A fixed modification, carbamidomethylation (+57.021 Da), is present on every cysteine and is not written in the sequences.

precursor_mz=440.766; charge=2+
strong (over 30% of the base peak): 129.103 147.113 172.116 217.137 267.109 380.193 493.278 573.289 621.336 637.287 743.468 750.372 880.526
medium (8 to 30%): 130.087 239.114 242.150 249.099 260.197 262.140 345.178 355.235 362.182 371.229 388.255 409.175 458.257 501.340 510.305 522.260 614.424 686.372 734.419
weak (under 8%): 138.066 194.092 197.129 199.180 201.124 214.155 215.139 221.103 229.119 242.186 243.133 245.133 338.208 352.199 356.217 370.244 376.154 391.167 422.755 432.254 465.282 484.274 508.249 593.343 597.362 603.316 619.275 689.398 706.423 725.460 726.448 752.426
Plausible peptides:
  HEILQLK, probability 99%
Mods: none; Chemical formula: C40H69N11O11; Calculated monoisotopic mass: 879.5178 Da; Source protein: Vesicle-associated membrane protein/synaptobrevin-binding protein isoform X1 (LOC113494037, A0A7E5VI16); Species: Trichoplusia ni
Annotation: {"prec": 880.53, "b2": 267.11, "b5": 621.34, "b4": 493.28, "b3": 380.19, "y6": 743.47, "y1": 147.11, "y1-H2O": 129.10, "y5": 614.42, "a2": 239.11, "y2": 260.20, "y1-NH3": 130.09, "b3-H2O": 362.18, "y4": 501.34, "internal-ILQ": 355.24, "internal-LQ": 242.15, "y3-NH3": 371.23, "b2-H2O": 249.10, "b6": 734.42, "y3": 388.26, "internal-EILQ": 484.27, "internal-EI": 243.13, "y3-H2O": 370.24, "a4": 465.28, "y6-H2O": 725.46, "a5": 593.34, "y2-H2O": 242.19, "internal-EIL": 356.22, "internal-EIL-H2O": 338.21, "a6": 706.42, "internal-EI-CO": 215.14, "y6-NH3": 726.45, "a3": 352.20, "prec-NH3(2+)": 432.25, "internal-LQ-CO": 214.16}

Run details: The study covers Spodoptera frugiperda and Trichoplusia ni. The sample: strain: High Five; material: cells; extract: tryptic peptides, high pH reversed-phase prefractionated; method: MaxQuant Andromeda peak list, HCD FTMS. Proteolytic enzyme: trypsin. Processing: isotope clusters collapsed and converted to charge 1; other peaks left as measured.